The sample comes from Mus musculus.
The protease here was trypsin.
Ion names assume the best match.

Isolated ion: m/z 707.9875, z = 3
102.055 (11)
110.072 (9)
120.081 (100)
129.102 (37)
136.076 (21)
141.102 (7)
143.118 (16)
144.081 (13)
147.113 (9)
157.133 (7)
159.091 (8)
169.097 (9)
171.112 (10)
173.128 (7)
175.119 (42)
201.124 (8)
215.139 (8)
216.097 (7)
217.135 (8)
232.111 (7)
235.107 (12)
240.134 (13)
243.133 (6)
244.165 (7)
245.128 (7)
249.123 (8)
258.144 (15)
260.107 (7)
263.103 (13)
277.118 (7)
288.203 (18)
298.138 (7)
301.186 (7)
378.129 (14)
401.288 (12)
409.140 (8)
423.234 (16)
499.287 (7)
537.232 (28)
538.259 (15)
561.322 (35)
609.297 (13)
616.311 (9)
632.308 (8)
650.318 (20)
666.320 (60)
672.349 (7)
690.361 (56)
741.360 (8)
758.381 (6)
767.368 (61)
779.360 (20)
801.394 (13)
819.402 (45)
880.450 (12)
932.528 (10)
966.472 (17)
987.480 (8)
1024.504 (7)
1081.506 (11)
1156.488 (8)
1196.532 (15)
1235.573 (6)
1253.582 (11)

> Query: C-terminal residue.
R, that is, arginine.

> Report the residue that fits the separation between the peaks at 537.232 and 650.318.
The peaks are 113.086 apart, matching leucine or isoleucine (L/I) with residue mass 113.084.

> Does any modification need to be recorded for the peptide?
Yes. To be listed: trioxidation on C3 and carbamidomethylation on C13.

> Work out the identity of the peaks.
175.119: y1 +R | 288.203: y2 +L | 401.288: y3 +L | 561.322: y4 +C[+57.0215] | 690.361: y5 +E | 819.402: y6 +E | 966.472: y7 +F | 1081.506: y8 +D | 1196.532: y9 +D | 258.144: b2 +KE | 409.140: b3 +C[+47.9847] | 537.232: b4 +K | 650.318: b5 +I | 779.360: b6 +E | 1156.488: b9 +FDD | 672.349: y5-H2O | 801.394: y6-H2O | 240.134: b2-H2O | 632.308: b5-H2O | 215.139: internal IE-CO | 235.107: internal FD-CO | 243.133: internal IE | 249.123: internal EF-CO | 263.103: internal FD | 277.118: internal EF | 378.129: internal FDD | 102.055: imm E | 120.081: imm F

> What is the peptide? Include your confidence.
KEC[+47.9847]KIEFDDFEEC[+57.0215]LLR, probability 0.85; or another sequence or form, probability 0.15

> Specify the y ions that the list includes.
y1, y2, y3, y4, y5, y6, y7, y8 and y9.

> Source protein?
NADH dehydrogenase [ubiquinone] iron-sulfur protein 5 (Ndufs5, Q99LY9), residues 54 to 69.

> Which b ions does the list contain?
b2, b3, b4, b5, b6 and b9.

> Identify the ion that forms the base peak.
m/z: 120.081 | Ion: imm F | Description: the immonium ion of phenylalanine